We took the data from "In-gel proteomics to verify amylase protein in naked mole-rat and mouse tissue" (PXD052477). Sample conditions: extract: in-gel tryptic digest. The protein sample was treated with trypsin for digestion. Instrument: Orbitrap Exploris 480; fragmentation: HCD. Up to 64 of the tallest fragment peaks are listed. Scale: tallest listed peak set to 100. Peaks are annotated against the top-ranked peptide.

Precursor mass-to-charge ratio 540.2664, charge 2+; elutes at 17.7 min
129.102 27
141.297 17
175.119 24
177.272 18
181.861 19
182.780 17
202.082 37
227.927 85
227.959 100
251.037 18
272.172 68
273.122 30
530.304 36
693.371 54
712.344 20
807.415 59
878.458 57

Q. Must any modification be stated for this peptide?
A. Negative.

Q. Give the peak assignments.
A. 175.119 y1 +R | 530.304 y4 +NLQ | 693.371 y5 +Y | 807.415 y6 +N | 878.458 y7 +A | 202.082 b2 +SN | 273.122 b3 +A

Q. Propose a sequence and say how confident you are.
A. SNANYNLQR
Reliability: 99%
Competing matches: none